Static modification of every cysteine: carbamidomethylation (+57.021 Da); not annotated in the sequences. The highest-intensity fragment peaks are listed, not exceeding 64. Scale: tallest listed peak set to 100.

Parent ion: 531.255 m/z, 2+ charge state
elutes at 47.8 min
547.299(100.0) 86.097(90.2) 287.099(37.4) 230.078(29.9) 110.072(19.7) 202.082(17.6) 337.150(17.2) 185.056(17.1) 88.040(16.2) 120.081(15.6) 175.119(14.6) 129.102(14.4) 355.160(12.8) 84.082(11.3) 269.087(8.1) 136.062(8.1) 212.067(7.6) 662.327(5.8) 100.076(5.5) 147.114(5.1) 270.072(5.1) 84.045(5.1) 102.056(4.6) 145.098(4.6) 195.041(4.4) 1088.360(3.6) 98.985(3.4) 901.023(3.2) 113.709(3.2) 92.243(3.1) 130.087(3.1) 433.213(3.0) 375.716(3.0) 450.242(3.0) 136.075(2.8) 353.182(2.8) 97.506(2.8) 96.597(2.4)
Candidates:
  DNGIDPFGAR, probability 0.99
Modifications: none | Bonds covered: 6 of 9 | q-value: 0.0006 | Neutral mass: 1060.495 Da
Peak assignments: 86.097 Imm-L/I | 88.040 a1 | 120.081 Imm-F | 175.119 y1 | 202.082 a2 | 212.067 b2-18 | 230.078 b2 | 269.087 b3-18 | 270.072 b3-17 | 287.099 b3 | 450.242 y4 | 547.299 y5 | 662.327 y6

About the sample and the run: Sample conditions: organism: Bacillus sp. Protease: trypsin.